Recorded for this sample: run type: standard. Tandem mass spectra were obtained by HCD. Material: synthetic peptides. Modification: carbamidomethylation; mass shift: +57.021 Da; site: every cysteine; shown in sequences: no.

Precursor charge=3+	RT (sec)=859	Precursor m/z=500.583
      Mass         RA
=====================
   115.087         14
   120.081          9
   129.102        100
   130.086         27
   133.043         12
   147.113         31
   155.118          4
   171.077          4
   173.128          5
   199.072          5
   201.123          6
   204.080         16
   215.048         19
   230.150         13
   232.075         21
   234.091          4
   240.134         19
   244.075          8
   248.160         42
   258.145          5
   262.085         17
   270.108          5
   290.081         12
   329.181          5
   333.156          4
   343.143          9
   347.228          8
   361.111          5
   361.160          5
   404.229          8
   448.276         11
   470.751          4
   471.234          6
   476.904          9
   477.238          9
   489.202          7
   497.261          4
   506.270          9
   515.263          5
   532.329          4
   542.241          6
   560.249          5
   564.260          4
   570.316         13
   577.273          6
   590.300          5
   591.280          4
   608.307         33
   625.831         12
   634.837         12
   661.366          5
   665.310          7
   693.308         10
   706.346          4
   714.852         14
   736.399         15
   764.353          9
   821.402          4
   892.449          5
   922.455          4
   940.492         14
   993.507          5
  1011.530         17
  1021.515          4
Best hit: ACEKAGFKCTVTK, firm
PTMs: only the fixed ones
Bonds covered: 11 of 12
Observed mass: 1498.727 Da
Ion assignments:
147.113 y1 +K
248.160 y2 +T
347.228 y3 +V
448.276 y4 +T
608.307 y5 +C
736.399 y6 +K
940.492 y8 +GF
470.751 y8++
1011.530 y9 +A
506.270 y9++
570.316 y10++ +K
634.837 y11++ +E
714.852 y12++ +C
476.904 y12+++
232.075 b2 +AC
560.249 b5 +EKA
129.102 y1-H2O
130.086 y1-NH3
230.150 y2-H2O
590.300 y5-H2O
591.280 y5-NH3
497.261 y9-H2O++
625.831 y11-H2O++
706.346 y12-NH3++
542.241 b5-H2O
204.080 a2
173.128 int(TV-CO)
201.123 int(TV)
234.091 int(CT-CO)
240.134 int(EK-H2O)
244.075 int(CT-H2O)
258.145 int(EK)
262.085 int(CT)
290.081 int(CE)
329.181 int(EKA)
404.229 int(KAGF)
120.081 imm F
133.043 imm C(cam)
477.238 y12+++ 13C